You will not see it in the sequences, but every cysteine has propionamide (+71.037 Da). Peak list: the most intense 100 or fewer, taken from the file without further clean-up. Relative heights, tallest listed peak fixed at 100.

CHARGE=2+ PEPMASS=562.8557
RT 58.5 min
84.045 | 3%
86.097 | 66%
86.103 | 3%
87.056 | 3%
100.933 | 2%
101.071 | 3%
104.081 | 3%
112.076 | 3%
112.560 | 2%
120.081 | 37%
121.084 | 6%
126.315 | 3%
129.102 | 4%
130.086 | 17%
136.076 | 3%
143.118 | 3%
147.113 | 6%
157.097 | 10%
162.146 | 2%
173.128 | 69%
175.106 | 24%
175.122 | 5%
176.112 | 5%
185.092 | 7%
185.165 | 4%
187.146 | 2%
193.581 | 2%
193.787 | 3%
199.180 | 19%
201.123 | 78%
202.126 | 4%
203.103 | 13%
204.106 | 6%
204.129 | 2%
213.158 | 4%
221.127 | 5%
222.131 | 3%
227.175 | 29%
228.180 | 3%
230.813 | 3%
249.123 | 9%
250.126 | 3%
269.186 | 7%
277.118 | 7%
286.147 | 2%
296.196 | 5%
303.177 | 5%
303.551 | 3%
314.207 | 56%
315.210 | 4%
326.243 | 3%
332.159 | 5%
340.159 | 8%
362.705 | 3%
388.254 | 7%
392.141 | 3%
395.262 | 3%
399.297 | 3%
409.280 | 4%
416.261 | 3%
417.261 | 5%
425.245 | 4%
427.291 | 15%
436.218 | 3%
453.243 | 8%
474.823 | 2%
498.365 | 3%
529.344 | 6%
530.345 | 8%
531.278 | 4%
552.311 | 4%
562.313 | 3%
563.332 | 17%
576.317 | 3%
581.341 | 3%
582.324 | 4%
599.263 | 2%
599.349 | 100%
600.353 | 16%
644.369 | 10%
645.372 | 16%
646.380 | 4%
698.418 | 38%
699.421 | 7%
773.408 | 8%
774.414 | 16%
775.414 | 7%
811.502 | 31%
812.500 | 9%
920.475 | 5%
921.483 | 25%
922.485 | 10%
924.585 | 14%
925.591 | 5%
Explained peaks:
147.113	y_1 +K
388.254	y_4 +GAL
599.349	y_6 +PN
698.418	y_7 +V
811.502	y_8 +L
924.585	y_9 +L
201.123	b_2 +SL
314.207	b_3 +L
427.291	b_4 +L
129.102	y_1-18
130.086	y_1-17
582.324	y_6-17
296.196	b_3-18
409.280	b_4-18
173.128	a_2
399.297	a_4
185.165	internal-LV-28
199.180	internal-LL-28
213.158	internal-LV
227.175	internal-LL
326.243	internal-LLV
340.159	internal-PNGA
453.243	internal-PNGAL
86.097	L/I immonium
87.056	N immonium
202.126	b_2 iso1
228.180	internal-LL iso1
315.210	b_3 iso1
600.353	y_6 iso1
699.421	y_7 iso1
812.500	y_8 iso1
925.591	y_9 iso1
Hits:
  SLLLVPNGALK: 99%
Chemical formula: C52H93N13O14 | Calculated monoisotopic mass: 1123.6965 Da | Cleavages seen: 6 of 10 | Protein's organism: Bos taurus | Measured neutral mass: 1123.697 Da | Stretches of unproven order: S1-L2, P6-N7, G8-L10
Further peaks fit a co-eluting peptide: TTFEDLIQR [z=2] - b_2 203.103, y_2 303.177, y_3 416.261, y_4 529.344, y_5 644.369, y_6 773.408, y_7 920.475

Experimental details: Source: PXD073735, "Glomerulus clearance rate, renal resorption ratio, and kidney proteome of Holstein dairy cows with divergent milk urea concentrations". The sample derives from Bos taurus. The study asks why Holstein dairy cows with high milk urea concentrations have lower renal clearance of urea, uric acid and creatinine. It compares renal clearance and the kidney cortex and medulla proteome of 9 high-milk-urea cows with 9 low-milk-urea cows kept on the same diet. Experimental condition: strain: German Holstein; material: kidney cortex and medulla; medium: total mixed ration, 15% crude protein. Proteolytic enzyme: trypsin. For these measurements the instrument was Q Exactive HF.